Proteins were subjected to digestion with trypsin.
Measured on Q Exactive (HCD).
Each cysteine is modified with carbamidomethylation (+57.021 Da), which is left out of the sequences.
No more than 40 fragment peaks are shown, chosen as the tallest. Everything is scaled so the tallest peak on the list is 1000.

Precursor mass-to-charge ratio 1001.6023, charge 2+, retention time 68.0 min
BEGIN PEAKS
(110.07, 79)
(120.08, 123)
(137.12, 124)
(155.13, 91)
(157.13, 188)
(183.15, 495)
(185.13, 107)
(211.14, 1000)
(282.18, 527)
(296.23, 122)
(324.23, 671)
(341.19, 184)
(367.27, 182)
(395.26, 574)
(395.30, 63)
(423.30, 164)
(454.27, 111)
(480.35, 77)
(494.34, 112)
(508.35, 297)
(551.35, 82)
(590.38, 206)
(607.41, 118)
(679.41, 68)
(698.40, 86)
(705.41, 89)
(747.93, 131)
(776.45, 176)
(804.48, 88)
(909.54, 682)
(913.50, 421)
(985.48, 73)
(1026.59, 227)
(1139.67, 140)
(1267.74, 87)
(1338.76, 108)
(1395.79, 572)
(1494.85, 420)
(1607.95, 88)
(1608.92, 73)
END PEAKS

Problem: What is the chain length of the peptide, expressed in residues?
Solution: The peptide is 19 residues long.

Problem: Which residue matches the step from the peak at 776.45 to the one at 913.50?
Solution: With a residue mass of 137.06, histidine (H) matches the gap of 137.05.

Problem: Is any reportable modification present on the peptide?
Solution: Yes, namely a heavy SILAC label on K15 and a heavy SILAC label on K19.

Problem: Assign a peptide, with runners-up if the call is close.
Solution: ALPLIVGAQLIHADK(+8.01)LGEK(+8.01)
Est. probability: 0.99
Competing matches: none found

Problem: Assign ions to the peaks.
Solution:
110.07: H immonium
137.12: y1-H2O
155.13: y1
157.13: a2
183.15: internal LP-CO
185.13: b2
211.14: internal LP
282.18: b3
324.23: internal LPL
341.19: y3
367.27: a4
395.26: b4
423.30: internal PLIV
454.27: y4
480.35: a5
508.35: b5
551.35: internal PLIVGA
590.38: y5
607.41: b6
698.40: y13(2+)
705.41: y6
747.93: y14(2+)
776.45: y7
804.48: y15(2+)
909.54: y17(2+)
913.50: y8
1026.59: y9
1139.67: y10
1267.74: y11
1338.76: y12
1395.79: y13
1494.85: y14
1607.95: y15

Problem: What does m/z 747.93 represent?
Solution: Peak m/z 747.93 -> y14(2+): the last 14 residues (VGAQLIHADKLGEK), charge 2+.

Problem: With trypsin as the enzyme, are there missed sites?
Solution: Count: 0.

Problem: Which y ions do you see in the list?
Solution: y1, y3, y4, y5, y6, y7, y8, y9, y10, y11, y12, y13, y14, y15 and y17.

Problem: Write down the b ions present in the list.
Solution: b2, b3, b4, b5 and b6.